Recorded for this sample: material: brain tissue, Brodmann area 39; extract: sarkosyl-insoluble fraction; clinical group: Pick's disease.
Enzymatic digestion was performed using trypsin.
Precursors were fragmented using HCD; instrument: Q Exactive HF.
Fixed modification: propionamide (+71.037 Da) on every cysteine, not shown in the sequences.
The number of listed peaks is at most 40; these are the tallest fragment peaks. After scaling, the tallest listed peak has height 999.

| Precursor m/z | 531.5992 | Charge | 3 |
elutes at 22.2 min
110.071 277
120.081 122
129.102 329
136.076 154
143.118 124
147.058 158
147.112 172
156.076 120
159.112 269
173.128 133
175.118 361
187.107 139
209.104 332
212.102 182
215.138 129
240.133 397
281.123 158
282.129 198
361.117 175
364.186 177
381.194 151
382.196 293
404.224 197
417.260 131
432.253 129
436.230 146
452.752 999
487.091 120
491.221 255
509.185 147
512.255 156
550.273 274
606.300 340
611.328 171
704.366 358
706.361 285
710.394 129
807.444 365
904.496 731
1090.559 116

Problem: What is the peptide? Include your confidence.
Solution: GTVACGEPPVVEHAR
Certainty: 99%

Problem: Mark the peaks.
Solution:
110.071  imm. H
175.118  y1
209.104  int(HA)
240.133  b3-18
361.117  int(CGE)
404.224  y7^2
452.752  y8^2
512.255  y4
611.328  y5
710.394  y6
807.444  y7
904.496  y8
1090.559  y10

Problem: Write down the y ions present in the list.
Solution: y1, y4, y5, y6, y7, y8 and y10.

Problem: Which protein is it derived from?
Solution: Aggrecan core protein (ACAN, P16112), residues 2443 to 2457.

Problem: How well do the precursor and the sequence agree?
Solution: Theoretical m/z 531.5998; mass error -1.2 ppm.